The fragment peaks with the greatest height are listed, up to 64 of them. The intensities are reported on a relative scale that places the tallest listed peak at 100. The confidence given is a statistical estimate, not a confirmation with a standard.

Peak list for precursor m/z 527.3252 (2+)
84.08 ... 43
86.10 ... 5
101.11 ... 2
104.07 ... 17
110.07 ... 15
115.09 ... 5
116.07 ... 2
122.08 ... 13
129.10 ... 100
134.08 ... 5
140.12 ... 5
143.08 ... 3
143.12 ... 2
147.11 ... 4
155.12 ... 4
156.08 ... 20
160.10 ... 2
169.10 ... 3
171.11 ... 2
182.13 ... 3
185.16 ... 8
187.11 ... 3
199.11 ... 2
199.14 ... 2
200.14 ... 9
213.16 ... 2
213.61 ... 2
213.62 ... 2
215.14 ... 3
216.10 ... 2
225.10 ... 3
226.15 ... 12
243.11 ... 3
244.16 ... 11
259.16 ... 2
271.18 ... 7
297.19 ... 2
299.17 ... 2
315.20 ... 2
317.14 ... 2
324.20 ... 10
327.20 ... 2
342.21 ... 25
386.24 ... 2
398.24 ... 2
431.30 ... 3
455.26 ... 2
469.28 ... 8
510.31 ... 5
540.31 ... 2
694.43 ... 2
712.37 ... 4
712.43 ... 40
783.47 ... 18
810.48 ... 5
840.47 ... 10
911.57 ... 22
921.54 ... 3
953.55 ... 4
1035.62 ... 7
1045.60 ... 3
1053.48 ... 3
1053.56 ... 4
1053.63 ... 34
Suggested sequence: AAKAPTKAAPK
Confidence: secure, 99%
Mods: none
Calculated monoisotopic mass: 1052.6342 Da
Mass error: +1.5 ppm
Matched intensity: 66%
Bond coverage: 8 of 10
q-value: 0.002
From protein: Large ribosomal subunit protein eL24 (RPL24, P83731)
Location: 129-139
Precursor neutral mass: 1052.636 Da
Order not shown by the fragments: P5-T6
Peak assignments:
| m/z | ion |
|---|---|
| 84.08 | K-NH3 immonium |
| 101.11 | K immonium |
| 115.09 | a2 |
| 129.10 | y1-H2O |
| 143.08 | b2 |
| 147.11 | y1 |
| 226.15 | y2-H2O |
| 244.16 | y2 |
| 271.18 | b3 |
| 297.19 | y3-H2O |
| 315.20 | y3 |
| 324.20 | b4-H2O |
| 327.20 | int. PTK |
| 342.21 | b4 |
| 386.24 | y4 |
| 398.24 | int. KAPT |
| 469.28 | int. PTKAA |
| 540.31 | b6 |
| 694.43 | y7-H2O |
| 712.43 | y7 |
| 783.47 | y8 |
| 810.48 | b9 |
| 911.57 | y9 |
| 1053.63 | precursor |

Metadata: Species in the dataset: Homo sapiens and Human immunodeficiency virus 1. Sample details: strain: CD4.221-C*12:02; material: B lymphoblastoid cells; treatment: HIV-1 NL4-3 infection; genotype: virus wild type; time: 3 days post infection; extract: HLA class I peptides (W6/32 immunoprecipitation); fraction: even fraction pool. Protease: none. Note that the instrument was Q Exactive HF.